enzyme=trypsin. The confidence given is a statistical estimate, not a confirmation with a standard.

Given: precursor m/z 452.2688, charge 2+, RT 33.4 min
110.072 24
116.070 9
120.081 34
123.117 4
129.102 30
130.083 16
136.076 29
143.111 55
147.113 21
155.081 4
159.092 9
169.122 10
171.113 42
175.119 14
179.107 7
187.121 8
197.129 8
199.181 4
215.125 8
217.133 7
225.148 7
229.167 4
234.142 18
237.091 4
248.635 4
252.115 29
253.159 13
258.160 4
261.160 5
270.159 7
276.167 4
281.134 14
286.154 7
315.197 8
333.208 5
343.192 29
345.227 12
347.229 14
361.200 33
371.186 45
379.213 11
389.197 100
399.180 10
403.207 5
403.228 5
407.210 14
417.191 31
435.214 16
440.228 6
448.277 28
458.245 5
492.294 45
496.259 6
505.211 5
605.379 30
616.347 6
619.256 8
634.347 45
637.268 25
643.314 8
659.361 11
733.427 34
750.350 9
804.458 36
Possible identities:
1) VAVWTLSK (confidence 0.99)
Modifications: none
Molecular formula: C43H70N10O11
Calculated monoisotopic mass: 902.5226 Da
Error: +0.5 ppm
Explained intensity: 25%
Backbone bonds with an ion: 7 of 7
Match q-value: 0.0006
Precursor neutral mass: 902.523 Da
Specificity: one end was not made by the enzyme
Residues the ladder does not order: none
Fragment annotation:
634.347,y(5)
171.113,b(2)
804.458,y(7)
733.427,y(6)
129.102,y(1)-H2O
448.277,y(4)
147.113,y(1)
234.142,y(2)
347.229,y(3)
159.092,W immonium
616.347,y(5)-H2O